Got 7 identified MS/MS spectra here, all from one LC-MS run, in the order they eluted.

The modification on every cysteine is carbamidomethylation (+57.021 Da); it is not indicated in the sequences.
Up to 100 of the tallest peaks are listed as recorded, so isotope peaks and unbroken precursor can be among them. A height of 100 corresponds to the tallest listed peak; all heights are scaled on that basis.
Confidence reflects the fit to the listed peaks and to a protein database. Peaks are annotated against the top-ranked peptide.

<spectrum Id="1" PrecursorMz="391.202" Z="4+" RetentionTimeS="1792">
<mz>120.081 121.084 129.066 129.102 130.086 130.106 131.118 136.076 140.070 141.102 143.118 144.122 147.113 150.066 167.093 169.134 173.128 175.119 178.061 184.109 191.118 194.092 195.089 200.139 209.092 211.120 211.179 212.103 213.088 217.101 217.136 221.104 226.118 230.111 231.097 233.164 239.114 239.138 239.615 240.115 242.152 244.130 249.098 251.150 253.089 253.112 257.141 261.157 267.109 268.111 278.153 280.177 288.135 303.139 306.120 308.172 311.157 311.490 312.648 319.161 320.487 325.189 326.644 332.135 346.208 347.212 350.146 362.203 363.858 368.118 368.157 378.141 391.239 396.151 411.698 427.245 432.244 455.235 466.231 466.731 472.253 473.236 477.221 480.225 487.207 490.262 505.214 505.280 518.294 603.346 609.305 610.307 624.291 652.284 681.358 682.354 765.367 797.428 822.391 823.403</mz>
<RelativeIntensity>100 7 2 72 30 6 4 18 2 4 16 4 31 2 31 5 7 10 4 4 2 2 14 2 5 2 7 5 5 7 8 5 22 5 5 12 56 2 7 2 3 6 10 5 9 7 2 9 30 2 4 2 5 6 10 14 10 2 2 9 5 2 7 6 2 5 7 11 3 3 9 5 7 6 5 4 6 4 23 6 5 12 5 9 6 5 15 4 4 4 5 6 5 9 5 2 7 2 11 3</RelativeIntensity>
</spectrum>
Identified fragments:
147.113  y1 +K
261.157  y2 +N
362.203  y3 +T
490.262  y4 +Q
603.346  y5 +L
797.428  y7 +GH
267.109  b2 +HE
368.157  b3 +T
505.214  b4 +H
253.112  b4++
652.284  b5 +F
326.644  b5++
765.367  b6 +I
822.391  b7 +G
411.698  b7++
480.225  b8++ +H
320.487  b8+++
129.102  y1-H2O
130.086  y1-NH3
244.130  y2-NH3
472.253  y4-H2O
473.236  y4-NH3
249.098  b2-H2O
350.146  b3-H2O
487.207  b4-H2O
239.114  a2
477.221  a4
624.291  a5
167.093  internal GH-CO
195.089  internal GH
213.088  internal ET-H2O
231.097  internal ET
242.152  internal LQ
251.150  internal HL
308.172  internal IGH
120.081  imm. F
121.084  imm. F iso1
130.106  y1-H2O iso1
240.115  a2 iso1
268.111  b2 iso1
Match: HETHFIGHLQTNK, 99%
Mods: none; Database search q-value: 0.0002; From protein: Pyridoxal phosphate homeostasis protein (TDE_2315, Q73KA4); Taxon: Treponema denticola

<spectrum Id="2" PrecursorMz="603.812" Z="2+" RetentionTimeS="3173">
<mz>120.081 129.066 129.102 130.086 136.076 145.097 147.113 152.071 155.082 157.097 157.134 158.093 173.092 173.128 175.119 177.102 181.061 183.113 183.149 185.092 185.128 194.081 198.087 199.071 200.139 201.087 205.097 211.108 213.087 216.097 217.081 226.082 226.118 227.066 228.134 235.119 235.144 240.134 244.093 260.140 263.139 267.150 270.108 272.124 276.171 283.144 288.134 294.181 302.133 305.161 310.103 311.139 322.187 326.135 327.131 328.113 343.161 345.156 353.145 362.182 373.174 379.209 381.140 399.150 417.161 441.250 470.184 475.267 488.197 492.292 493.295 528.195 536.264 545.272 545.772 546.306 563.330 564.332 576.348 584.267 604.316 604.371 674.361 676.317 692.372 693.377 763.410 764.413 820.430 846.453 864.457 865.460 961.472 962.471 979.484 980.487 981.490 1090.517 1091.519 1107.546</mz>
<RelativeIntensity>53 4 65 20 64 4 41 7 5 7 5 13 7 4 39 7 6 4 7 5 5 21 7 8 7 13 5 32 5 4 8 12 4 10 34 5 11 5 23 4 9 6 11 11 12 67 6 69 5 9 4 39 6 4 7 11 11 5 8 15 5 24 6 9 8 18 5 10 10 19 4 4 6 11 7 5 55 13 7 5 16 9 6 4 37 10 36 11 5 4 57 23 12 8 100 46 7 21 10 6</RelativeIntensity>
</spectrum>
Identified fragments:
175.119  y1 +R
322.187  y2 +F
379.209  y3 +G
492.292  y4 +L
563.330  y5 +A
692.372  y6 +E
763.410  y7 +A
864.457  y8 +T
979.484  y9 +D
1107.546  y10 +Q
228.134  b2 +VQ
343.161  b3 +D
158.093  y1-NH3
305.161  y2-NH3
362.182  y3-NH3
475.267  y4-NH3
546.306  y5-NH3
674.361  y6-H2O
846.453  y8-H2O
961.472  y9-H2O
1090.517  y10-NH3
545.272  y10-H2O++
211.108  b2-NH3
326.135  b3-NH3
200.139  a2
145.097  internal TA-CO
155.082  internal TA-H2O
157.134  internal AL-CO
173.092  internal TA
177.102  internal GF-CO
185.128  internal AL
199.071  internal DT-H2O
201.087  internal AE
205.097  internal GF
216.097  internal QD-CO
217.081  internal DT
244.093  internal QD
272.124  internal AEA
302.133  internal TAE
373.174  internal TAEA
417.161  internal DTAE
120.081  imm. F
493.295  y4 iso1
545.772  y10-H2O++ iso1
564.332  y5 iso1
693.377  y6 iso1
764.413  y7 iso1
865.460  y8 iso1
962.471  y9-H2O iso1
980.487  y9 iso1
981.490  y9 iso2
1091.519  y10-NH3 iso1
Match: VQDTAEALGFR, 99%
Mods: none; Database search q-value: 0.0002; From protein: Histidinol-phosphatase (TDE_0796, Q73PK3); Taxon: Treponema denticola

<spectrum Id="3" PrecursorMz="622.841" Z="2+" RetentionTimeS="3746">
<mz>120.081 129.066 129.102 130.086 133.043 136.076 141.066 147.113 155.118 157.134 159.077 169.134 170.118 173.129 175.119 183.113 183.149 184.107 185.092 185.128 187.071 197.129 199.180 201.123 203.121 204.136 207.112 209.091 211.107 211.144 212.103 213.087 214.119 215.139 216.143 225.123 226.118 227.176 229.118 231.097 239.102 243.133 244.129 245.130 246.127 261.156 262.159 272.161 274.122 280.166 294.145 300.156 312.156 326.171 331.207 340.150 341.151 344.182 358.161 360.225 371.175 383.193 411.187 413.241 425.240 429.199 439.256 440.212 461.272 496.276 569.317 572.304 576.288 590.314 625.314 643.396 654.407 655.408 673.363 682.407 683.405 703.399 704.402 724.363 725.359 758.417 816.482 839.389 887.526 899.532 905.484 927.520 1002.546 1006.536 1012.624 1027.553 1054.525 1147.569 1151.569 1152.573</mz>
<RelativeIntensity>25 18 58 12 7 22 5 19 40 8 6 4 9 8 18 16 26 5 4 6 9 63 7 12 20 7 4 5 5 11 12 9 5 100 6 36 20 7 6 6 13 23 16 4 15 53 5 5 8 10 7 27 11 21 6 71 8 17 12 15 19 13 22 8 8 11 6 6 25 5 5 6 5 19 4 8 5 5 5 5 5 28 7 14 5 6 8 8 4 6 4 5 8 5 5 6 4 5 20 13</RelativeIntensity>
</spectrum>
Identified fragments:
147.113  y1 +K
261.156  y2 +N
360.225  y3 +V
461.272  y4 +T
590.314  y5 +E
703.399  y6 +I
816.482  y7 +I
887.526  y8 +A
1002.546  y9 +D
243.133  b2 +EI
358.161  b3 +D
429.199  b4 +A
129.102  y1-H2O
130.086  y1-NH3
244.129  y2-NH3
572.304  y5-H2O
225.123  b2-H2O
340.150  b3-H2O
411.187  b4-H2O
215.139  a2
300.156  internal IDA
326.171  internal IET-H2O
344.182  internal IET
413.241  internal IDAI
216.143  a2 iso1
245.130  y2-NH3 iso1
262.159  y2 iso1
341.151  b3-H2O iso1
704.402  y6 iso1
Match: EIDAIIETVNK, 99%
Mods: none; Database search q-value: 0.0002; From protein: Long-chain-fatty-acid--CoA ligase, putative (TDE_0942, Q73P57); Taxon: Treponema denticola
Likely also present: VMPICLPSKDYTEVGR (3+), giving y1 175.119, y3 331.207, y6 724.363, y7 839.389, y10 1151.569

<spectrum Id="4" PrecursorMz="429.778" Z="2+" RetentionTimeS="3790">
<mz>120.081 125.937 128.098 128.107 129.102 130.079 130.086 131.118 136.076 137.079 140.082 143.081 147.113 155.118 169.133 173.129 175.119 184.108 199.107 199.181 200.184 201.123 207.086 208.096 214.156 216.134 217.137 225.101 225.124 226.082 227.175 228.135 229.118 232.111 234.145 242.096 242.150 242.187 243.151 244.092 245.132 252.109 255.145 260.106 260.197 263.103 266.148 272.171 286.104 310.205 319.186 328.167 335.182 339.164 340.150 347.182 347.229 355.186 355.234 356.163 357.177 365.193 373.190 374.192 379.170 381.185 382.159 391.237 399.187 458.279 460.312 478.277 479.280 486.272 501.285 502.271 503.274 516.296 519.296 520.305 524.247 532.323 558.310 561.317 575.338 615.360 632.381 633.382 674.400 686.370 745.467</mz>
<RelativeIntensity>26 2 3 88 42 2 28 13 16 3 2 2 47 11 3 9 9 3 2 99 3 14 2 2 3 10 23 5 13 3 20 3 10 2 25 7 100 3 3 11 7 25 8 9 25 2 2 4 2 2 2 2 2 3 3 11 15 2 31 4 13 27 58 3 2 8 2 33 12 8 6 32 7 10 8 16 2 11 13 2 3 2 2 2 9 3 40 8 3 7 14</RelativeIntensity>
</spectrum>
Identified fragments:
147.113  y1 +K
260.197  y2 +I
391.237  y3 +M
519.296  y4 +Q
632.381  y5 +L
745.467  y6 +I
227.175  b2 +II
129.102  y1-H2O
130.086  y1-NH3
242.187  y2-H2O
501.285  y4-H2O
502.271  y4-NH3
615.360  y5-NH3
199.181  a2
355.234  internal ILQ
373.190  internal LQM
486.272  internal ILQM
200.184  a2 iso1
374.192  internal LQM iso1
503.274  y4-NH3 iso1
520.305  y4 iso1
633.382  y5 iso1
Match: IILQMIK, 99%
Mods: none; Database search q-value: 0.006; From protein: Cyclic nucleotide-binding protein (TDE_2617, Q73JF8); Taxon: Treponema denticola

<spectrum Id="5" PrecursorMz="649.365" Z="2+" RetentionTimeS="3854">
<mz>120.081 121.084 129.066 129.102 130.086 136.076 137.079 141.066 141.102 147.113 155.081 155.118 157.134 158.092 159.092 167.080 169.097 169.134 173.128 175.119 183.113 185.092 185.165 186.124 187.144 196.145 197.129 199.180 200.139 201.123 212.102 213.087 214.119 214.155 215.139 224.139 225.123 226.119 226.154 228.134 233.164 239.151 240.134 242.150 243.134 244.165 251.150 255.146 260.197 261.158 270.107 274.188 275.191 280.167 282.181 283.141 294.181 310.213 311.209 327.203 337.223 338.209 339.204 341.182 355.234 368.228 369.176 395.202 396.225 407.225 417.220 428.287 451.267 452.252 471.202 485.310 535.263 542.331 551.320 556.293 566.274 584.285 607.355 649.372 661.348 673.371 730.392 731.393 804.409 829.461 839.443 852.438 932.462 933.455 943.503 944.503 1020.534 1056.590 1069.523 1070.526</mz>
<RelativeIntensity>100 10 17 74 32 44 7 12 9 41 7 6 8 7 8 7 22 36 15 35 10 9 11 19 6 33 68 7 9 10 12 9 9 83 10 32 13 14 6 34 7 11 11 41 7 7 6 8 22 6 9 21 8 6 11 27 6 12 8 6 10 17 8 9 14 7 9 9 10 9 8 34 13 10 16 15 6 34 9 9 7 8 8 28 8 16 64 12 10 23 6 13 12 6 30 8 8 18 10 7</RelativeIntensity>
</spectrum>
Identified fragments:
147.113  y1 +K
260.197  y2 +I
428.287  y4 +PA
485.310  y5 +G
542.331  y6 +G
673.371  y7 +M
730.392  y8 +G
829.461  y9 +V
943.503  y10 +N
1056.590  y11 +I
242.150  b2 +QL
355.234  b3 +I
129.102  y1-H2O
130.086  y1-NH3
224.139  b2-H2O
225.123  b2-NH3
337.223  b3-H2O
338.209  b3-NH3
451.267  b4-H2O
452.252  b4-NH3
551.320  b5-NH3
607.355  b6-H2O
852.438  b9-H2O
1020.534  b11-H2O
214.155  a2
649.372  precursor++
212.102  internal GGP
226.119  internal GPA
282.181  internal PAI
283.141  internal GGPA
327.203  internal INV
339.204  internal GPAI
731.393  y8 iso1
944.503  y10 iso1
Match: QLINVGMGGPAIK, 99%
Mods: none; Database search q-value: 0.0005; From protein: TldD/PmbA family protein (TDE_1293, Q73N62); Taxon: Treponema denticola

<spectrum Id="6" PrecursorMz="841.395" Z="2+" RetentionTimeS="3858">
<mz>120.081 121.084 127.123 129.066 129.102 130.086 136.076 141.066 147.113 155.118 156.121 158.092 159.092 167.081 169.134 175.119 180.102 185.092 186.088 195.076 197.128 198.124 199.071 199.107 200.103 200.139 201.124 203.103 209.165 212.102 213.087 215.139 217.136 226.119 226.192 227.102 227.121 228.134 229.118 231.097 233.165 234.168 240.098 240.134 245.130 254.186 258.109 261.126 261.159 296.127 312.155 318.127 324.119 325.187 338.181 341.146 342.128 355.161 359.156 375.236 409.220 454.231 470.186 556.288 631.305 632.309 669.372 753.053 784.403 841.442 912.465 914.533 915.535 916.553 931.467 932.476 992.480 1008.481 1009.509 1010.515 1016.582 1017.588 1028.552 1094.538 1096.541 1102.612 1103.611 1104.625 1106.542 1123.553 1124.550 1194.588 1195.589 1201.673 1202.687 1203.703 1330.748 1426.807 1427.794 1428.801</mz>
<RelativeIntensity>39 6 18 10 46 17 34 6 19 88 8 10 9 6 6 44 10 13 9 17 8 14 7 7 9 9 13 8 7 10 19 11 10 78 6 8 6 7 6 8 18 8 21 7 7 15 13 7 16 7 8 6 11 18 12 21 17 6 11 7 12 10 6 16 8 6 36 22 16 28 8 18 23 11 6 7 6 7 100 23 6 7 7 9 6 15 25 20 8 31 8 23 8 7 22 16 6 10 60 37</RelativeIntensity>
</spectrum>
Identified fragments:
175.119  y1 +R
338.181  y2 +Y
409.220  y3 +A
556.288  y4 +F
669.372  y5 +L
784.403  y6 +D
912.465  y7 +Q
1009.509  y8 +P
1123.553  y9 +N
1194.588  y10 +A
231.097  b2 +ET
158.092  y1-NH3
992.480  y8-NH3
1106.542  y9-NH3
213.087  b2-H2O
342.128  b3-H2O
470.186  b4-H2O
203.103  a2
341.146  internal PQD
359.156  internal TEQ
454.231  internal PQDL
120.081  imm. F
136.076  imm. Y
121.084  imm. F iso1
1010.515  y8 iso1
1124.550  y9 iso1
1195.589  y10 iso1
Match: ETEQANPQDLFAYR, 98%
Mods: none; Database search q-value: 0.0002; From protein: YD repeat protein (TDE_1558, Q73MF0); Taxon: Treponema denticola

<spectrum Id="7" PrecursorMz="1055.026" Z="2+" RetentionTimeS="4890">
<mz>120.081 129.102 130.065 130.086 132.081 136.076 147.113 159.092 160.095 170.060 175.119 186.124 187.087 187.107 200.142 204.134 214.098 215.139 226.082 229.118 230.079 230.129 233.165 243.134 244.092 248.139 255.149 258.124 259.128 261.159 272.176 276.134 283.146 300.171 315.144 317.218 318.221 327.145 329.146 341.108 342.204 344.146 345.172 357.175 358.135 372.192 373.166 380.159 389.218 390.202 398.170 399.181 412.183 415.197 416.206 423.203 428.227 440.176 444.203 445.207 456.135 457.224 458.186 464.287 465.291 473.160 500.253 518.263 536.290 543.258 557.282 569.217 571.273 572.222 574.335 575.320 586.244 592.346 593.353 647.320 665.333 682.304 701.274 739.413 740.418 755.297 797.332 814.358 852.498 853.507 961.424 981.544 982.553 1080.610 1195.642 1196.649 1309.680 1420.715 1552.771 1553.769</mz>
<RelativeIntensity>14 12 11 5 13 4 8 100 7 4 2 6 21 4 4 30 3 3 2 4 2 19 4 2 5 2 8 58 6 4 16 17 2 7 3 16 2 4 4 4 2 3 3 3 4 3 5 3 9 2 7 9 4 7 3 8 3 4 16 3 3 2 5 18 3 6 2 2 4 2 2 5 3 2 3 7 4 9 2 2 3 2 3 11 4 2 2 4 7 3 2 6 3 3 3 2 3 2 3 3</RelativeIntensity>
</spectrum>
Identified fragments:
147.113  y1 +K
204.134  y2 +G
317.218  y3 +I
464.287  y4 +F
592.346  y5 +Q
739.413  y6 +F
852.498  y7 +L
981.544  y8 +E
1080.610  y9 +V
1195.642  y10 +D
1309.680  y11 +N
1552.771  y13 +DQ
258.124  b2 +AW
444.203  b3 +W
557.282  b4 +L
129.102  y1-H2O
130.086  y1-NH3
186.124  y2-H2O
187.107  y2-NH3
575.320  y5-NH3
1420.715  y12-NH3
230.129  a2
416.206  a3
215.139  internal EL-CO
229.118  internal LD
230.079  internal ND
233.165  internal LF-CO
243.134  internal EL
244.092  internal DQ
248.139  internal FQ-CO
261.159  internal LF
272.176  internal WL-CO
276.134  internal FQ
300.171  internal WL
329.146  internal NDV
342.204  internal VEL
344.146  internal DVE
345.172  internal WW-CO
357.175  internal LDQ
358.135  internal DQN
372.192  internal ELF-H2O
373.166  internal WW
389.218  internal LFQ
390.202  internal ELF
415.197  internal WLD
423.203  internal FQF
458.186  internal NDVE
473.160  internal DQND
518.263  internal ELFQ
536.290  internal LFQF
543.258  internal WLDQ
120.081  imm. F
159.092  imm. W
160.095  imm. W iso1
259.128  b2 iso1
318.221  y3 iso1
445.207  b3 iso1
465.291  y4 iso1
593.353  y5 iso1
740.418  y6 iso1
853.507  y7 iso1
982.553  y8 iso1
1196.649  y10 iso1
1553.769  y13 iso1
Match: AWWLDQNDVELFQFIGK, 98%
Mods: none; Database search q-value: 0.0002; From protein: Methionine--tRNA ligase (metG, Q73NT9); Taxon: Treponema denticola

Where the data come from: Sample source (organism): Treponema denticola ATCC 35405. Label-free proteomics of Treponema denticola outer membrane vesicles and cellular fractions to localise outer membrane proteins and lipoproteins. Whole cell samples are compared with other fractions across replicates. The enzyme used for digestion was trypsin. MS instrument: Q Exactive.